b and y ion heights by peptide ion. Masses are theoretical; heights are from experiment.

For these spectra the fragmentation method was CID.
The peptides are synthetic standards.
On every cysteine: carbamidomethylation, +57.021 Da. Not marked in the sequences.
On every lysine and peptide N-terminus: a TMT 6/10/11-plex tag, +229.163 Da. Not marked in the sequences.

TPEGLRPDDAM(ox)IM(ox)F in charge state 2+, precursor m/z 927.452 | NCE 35
313.122 ... 10 y2
331.218 ... 25 b1
426.206 ... 10 y3
548.303 ... 35 b8 2+
557.313 ... 35 b3
605.817 ... 100 b9 2+
641.335 ... 5 b10 2+
644.278 ... 15 y5
714.853 ... 30 b11 2+
727.419 ... 10 b5
762.347 ... 15 y13 2+
771.395 ... 35 b12 2+
844.913 ... 85 b13 2+
874.332 ... 5 y7
883.520 ... 30 b6
971.385 ... 10 y8
1095.600 ... 50 b8
1210.627 ... 60 b9
1297.592 ... 15 y11
1523.687 ... 35 y13

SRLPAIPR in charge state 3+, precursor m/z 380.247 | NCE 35
175.119 ... 12 y1
228.650 ... 2 y4 2+
237.155 ... 100 b2 2+
272.172 ... 28 y2
277.176 ... 32 y5 2+
293.697 ... 10 b3 2+
317.202 ... 6 b1
333.719 ... 10 y6 2+
342.224 ... 38 b4 2+
385.256 ... 15 y3
411.769 ... 2 y7 2+
434.284 ... 59 b6 2+
456.293 ... 62 y4
473.303 ... 4 b2
482.811 ... 13 b7 2+
553.346 ... 71 y5
666.430 ... 11 y6
754.477 ... 4 b5
867.561 ... 2 b6

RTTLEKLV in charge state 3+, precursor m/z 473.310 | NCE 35
193.639 ... 14 b1 2+
231.170 ... 24 y2
244.163 ... 14 b2 2+
294.687 ... 19 b3 2+
351.229 ... 14 b4 2+
359.239 ... 10 y4 2+
386.271 ... 14 b1
415.750 ... 100 b5 2+
487.319 ... 33 b2
516.829 ... 24 y7 2+
588.428 ... 95 y3
594.379 ... 90 b6 2+
650.921 ... 14 b7 2+
701.451 ... 10 b4
717.471 ... 43 y4
830.493 ... 33 b5
931.603 ... 10 y6
1032.650 ... 5 y7

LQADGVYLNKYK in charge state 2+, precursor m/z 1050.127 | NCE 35
343.254 ... 8 b1
376.276 ... 12 y1
471.313 ... 14 b2
539.339 ... 10 y2
542.350 ... 7 b3
643.897 ... 5 y6 2+
657.377 ... 92 b4
693.431 ... 2 y7 2+
714.398 ... 11 b5
721.942 ... 80 y8 2+
779.456 ... 3 y9 2+
780.961 ... 8 b10 2+
813.467 ... 22 b6
814.974 ... 6 y10 2+
862.493 ... 16 b11 2+
879.004 ... 10 y11 2+
896.597 ... 20 y3
976.530 ... 16 b7
1010.640 ... 20 y4
1089.614 ... 12 b8
1123.724 ... 15 y5
1203.657 ... 9 b9
1286.787 ... 39 y6
1385.856 ... 4 y7
1442.877 ... 100 y8
1557.904 ... 10 y9
1560.915 ... 8 b10
1628.941 ... 10 y10
1723.978 ... 5 b11
1757.000 ... 10 y11